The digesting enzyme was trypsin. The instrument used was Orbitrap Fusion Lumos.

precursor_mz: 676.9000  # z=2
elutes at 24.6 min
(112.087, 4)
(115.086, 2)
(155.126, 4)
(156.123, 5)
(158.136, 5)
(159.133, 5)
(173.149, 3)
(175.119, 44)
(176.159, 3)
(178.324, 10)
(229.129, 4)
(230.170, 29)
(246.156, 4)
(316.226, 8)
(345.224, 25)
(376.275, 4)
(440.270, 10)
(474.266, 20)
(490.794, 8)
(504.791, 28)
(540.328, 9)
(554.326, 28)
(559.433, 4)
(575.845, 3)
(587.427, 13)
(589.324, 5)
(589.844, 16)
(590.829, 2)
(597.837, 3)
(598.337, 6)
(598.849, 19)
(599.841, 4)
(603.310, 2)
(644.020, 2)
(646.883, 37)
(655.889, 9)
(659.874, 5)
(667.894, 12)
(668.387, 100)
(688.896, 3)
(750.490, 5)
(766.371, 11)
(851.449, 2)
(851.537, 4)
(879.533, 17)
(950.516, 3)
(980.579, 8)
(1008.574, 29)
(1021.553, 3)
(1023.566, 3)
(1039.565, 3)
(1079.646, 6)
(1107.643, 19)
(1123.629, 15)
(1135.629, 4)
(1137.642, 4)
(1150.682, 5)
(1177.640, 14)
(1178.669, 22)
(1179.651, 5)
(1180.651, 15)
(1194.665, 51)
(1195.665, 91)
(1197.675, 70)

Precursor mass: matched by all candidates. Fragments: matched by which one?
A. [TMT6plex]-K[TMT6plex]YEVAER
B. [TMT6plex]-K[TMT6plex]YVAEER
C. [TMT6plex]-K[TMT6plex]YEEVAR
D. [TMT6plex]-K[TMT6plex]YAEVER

It is C, [TMT6plex]-K[TMT6plex]YEEVAR.

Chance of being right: 99%
Matched peaks: 112.087 [imm(R-17)]; 175.119 [y1]; 229.129 [y2-17]; 230.170 [cleaved tag]; 246.156 [y2]; 345.224 [y3]; 474.266 [y4]; 504.791 [b4^2]; 554.326 [b5^2]; 559.433 [a1]; 587.427 [b1]; 589.844 [b6^2]; 603.310 [y5]; 667.894 [prec-18^2]; 668.387 [prec-17^2]; 750.490 [b2]; 766.371 [y6]; 851.537 [a3]; 879.533 [b3]; 980.579 [a4]; 1008.574 [b4]; 1079.646 [a5]; 1107.643 [b5]